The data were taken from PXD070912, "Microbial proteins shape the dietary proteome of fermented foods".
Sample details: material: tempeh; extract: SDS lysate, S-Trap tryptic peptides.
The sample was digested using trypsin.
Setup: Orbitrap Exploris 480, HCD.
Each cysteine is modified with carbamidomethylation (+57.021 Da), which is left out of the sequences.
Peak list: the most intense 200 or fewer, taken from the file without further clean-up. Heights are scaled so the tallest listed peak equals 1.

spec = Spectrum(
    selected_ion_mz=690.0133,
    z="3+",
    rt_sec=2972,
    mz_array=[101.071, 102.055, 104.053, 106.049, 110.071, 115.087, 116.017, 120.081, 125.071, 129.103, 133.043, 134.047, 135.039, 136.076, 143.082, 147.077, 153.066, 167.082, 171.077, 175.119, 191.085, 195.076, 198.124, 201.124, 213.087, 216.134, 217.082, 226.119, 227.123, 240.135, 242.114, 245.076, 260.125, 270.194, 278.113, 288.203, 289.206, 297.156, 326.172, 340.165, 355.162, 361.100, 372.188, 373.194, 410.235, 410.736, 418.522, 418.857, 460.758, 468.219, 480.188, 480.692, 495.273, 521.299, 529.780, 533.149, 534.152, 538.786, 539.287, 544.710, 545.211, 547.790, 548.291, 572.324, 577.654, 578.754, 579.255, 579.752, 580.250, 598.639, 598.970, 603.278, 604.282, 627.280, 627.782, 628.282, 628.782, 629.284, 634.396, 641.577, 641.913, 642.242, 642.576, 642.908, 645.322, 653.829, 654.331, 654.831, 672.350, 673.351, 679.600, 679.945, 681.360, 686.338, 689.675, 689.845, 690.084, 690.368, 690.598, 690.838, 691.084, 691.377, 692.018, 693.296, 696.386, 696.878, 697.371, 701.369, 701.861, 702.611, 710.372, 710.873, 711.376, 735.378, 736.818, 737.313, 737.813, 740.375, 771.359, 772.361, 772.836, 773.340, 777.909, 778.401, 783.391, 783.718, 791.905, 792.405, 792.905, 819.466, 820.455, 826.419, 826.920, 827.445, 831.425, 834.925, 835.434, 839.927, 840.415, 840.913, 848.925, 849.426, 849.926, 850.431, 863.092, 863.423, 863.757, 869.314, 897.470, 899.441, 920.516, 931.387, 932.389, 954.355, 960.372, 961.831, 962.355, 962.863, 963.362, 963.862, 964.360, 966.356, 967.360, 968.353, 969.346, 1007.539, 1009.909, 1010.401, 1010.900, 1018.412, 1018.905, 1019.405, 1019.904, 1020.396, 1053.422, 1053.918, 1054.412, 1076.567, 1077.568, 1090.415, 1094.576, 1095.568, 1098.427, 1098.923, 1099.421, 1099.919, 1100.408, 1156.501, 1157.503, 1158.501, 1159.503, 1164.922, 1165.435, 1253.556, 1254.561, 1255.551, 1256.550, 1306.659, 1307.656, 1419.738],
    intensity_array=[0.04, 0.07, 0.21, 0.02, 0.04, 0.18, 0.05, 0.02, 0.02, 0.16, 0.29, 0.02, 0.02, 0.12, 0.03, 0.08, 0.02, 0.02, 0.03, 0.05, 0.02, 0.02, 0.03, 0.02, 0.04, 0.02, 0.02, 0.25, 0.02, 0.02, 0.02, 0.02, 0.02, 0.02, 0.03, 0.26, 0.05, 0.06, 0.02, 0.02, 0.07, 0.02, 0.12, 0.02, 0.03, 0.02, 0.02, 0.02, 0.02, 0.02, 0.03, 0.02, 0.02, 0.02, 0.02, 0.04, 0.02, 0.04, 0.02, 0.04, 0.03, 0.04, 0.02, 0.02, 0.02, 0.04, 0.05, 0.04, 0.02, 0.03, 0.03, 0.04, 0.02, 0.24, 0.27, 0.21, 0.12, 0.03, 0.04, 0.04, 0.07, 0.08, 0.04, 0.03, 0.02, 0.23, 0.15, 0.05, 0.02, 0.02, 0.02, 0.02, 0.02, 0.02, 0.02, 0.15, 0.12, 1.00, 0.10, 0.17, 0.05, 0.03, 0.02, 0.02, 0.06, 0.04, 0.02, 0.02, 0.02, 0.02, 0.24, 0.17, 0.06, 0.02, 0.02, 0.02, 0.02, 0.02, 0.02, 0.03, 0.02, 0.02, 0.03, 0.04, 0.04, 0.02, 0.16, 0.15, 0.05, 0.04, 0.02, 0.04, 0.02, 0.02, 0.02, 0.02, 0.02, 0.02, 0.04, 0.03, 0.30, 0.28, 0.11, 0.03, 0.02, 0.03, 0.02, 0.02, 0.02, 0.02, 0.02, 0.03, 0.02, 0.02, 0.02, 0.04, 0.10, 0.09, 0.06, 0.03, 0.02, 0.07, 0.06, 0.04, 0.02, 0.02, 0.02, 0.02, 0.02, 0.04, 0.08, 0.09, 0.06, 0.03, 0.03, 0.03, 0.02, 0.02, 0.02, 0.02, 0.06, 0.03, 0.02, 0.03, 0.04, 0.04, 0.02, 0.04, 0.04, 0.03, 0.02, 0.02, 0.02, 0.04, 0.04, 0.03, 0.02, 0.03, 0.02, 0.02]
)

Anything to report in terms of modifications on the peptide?
No, nothing to report.

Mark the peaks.
101.07 immonium Q, 110.07 immonium H, 136.08 immonium Y, 147.08 y2, 270.19 b2, 297.16 PQA internal, 326.17 PDI internal, 340.17 NPQ internal, 355.16 y4-NH3, 372.19 y4, 373.19 y4 iso1, 410.24 b7++, 410.74 b7++ iso1, 460.76 b8++, 495.27 b9-H2O++, 521.30 b4, 538.79 b10-H2O++, 539.29 b10-H2O++ iso1, 547.79 b10++, 548.29 b10++ iso1, 603.28 PDIYN internal, 604.28 PDIYN internal iso1, 645.32 b12-NH3++, 653.83 b12++, 654.33 b12++ iso1, 654.83 b12++ iso2, 701.37 b13-H2O++, 701.86 b13-NH3++, 710.37 b13++, 710.87 b13++ iso1, 711.38 b13++ iso2, 783.39 b14-NH3++, 791.91 b14++, 792.41 b14++ iso1, 792.91 b14++ iso2, 819.47 b7, 839.93 b15-H2O++, 840.42 b15-NH3++, 840.91 b15-NH3++ iso1, 848.93 b15++, 849.43 b15++ iso1, 849.93 b15++ iso2, 850.43 b15++ iso3, 920.52 b8, 1007.54 b9, 1076.57 b10-H2O, 1077.57 b10-H2O iso1, 1094.58 b10, 1306.66 b12, 1307.66 b12 iso1, 1419.74 b13

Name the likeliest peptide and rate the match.
LRHNIGQTSSPDIYNPQAG [99%]

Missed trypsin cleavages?
The chain stayed uncut after R2, which makes 1.

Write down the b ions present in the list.
b2, b4, b7, b8, b9, b10, b12, b13, b14 and b15.